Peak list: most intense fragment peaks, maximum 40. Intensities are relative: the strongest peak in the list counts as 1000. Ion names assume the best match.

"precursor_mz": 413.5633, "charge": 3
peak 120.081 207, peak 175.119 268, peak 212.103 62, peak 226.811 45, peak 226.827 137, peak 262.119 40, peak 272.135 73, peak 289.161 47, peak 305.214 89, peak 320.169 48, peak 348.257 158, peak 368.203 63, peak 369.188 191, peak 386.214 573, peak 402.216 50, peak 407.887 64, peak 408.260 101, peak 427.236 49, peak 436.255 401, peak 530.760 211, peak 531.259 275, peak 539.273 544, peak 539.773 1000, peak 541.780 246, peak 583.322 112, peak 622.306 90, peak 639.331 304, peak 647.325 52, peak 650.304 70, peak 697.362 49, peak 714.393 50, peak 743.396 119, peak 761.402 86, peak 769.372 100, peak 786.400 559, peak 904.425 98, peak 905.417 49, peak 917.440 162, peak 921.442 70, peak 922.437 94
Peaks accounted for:
m/z 175.119: y1 +R
m/z 289.161: y2 +N
m/z 386.214: y3 +P
m/z 402.216: y6(2+) +FNR
m/z 436.255: b1 +[+304.2071]-M
m/z 583.322: b2 +F
m/z 697.362: b3 +N
m/z 427.236: b4(2+) +R
m/z 272.135: y2-NH3
m/z 368.203: y3-H2O
m/z 369.188: y3-NH3
m/z 639.331: y5-NH3
m/z 320.169: y5-NH3(2+)
m/z 786.400: y6-NH3
m/z 408.260: a1
m/z 407.887: precursor-NH3(3+)
m/z 212.103: PN internal
m/z 262.119: FN internal
m/z 120.081: immonium F
m/z 305.214: intact tag
Proposed peptide: [+304.2071]-MFNRPNR
P(correct): 99%
Runners-up: none found
Modified residues: a TMTpro tag on the N-terminus; Theoretical neutral mass: 1237.6675 Da; Mass error: +0.5 ppm; Cleavages seen: 6 of 6; Precursor neutral mass: 1237.668 Da; Stretches of unproven order: none

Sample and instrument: Enzyme used for proteolysis: trypsin. The mass spectrometer was Orbitrap Fusion Lumos.